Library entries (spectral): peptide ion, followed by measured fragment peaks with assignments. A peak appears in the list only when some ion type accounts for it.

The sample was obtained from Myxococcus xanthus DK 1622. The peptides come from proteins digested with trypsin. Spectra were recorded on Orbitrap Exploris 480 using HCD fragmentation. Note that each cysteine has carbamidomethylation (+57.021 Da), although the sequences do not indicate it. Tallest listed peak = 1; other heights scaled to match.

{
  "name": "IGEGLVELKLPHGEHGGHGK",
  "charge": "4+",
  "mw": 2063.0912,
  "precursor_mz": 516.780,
  "mzs": [300.156,329.183,357.177,399.226,456.246,458.211,506.739,532.287,563.280,588.989,632.003,632.339,651.012,651.345,683.872,684.372,739.380,748.391,778.361,789.411,797.928,882.981,1012.473],
  "intensities": [1.000,0.163,0.099,0.066,0.069,0.071,0.152,0.116,0.102,0.176,0.075,0.125,0.373,0.537,0.137,0.152,0.080,0.250,0.092,0.264,0.282,0.096,0.227],
  "ion": ["b3","a4","b4","internal EGLV","y13+++","y9++","y10++","y15+++","y11++","y17+++","y18+++","y18+++ M+1","y19+++","y19+++ M+1","y13++","y13++ M+1","y14-H2O++","y14++","y8","y15-NH3++","y15++","y17++","y10"]
}
Confidence in the match: 99%

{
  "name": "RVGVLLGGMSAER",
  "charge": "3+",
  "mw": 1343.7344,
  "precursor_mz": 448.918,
  "mzs": [297.140,304.162,313.198,316.645,348.231,375.200,384.271,412.267,445.204,462.231,497.357,525.352,593.271,610.440,638.437,650.294,689.309,690.291,707.315,724.488,752.479,820.400],
  "intensities": [0.049,0.032,0.026,0.031,0.034,0.119,0.065,0.322,0.032,0.554,0.260,1.000,0.120,0.127,0.145,0.246,0.034,0.030,0.952,0.028,0.250,0.129],
  "ion": ["y5++","y2","b3","y6-H2O++","b7++","y3","a4","b4","y4-NH3","y4","a5","b5","y5","a6","b6","y6","y7-H2O","y7-NH3","y7","a8","b8","y8"]
}
Confidence in the match: 99%

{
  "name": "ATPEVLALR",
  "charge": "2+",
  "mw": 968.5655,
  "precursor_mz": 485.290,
  "mzs": [284.197,288.204,326.172,359.241,390.244,399.248,439.256,449.770,472.324,476.288,510.290,571.393,682.424,700.435,797.488],
  "intensities": [0.015,0.019,0.103,0.093,0.043,1.000,0.016,0.012,0.207,0.033,0.013,0.365,0.019,0.277,0.409],
  "ion": ["internal VLA","y2","internal PEV","y3","y7-H2O++","y7++","internal PEVL","y8++","y4","parent-H2O++","internal PEVLA","y5","y6-H2O","y6","y7"]
}
Confidence in the match: 99%

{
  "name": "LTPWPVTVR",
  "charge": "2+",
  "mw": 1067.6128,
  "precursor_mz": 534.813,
  "mzs": [256.145,284.139,286.183,294.179,370.707,379.220,427.748,474.301,478.270,525.799,571.356,757.440,854.488],
  "intensities": [0.273,0.389,0.038,0.018,0.047,0.050,0.296,0.017,0.020,0.028,1.000,0.081,0.383],
  "ion": ["internal PW-CO","internal PW","y5++","b3-H2O","y6-NH3++","y6++","y7++","y4","y8++","parent-H2O++","y5","y6","y7"]
}
Confidence in the match: 98%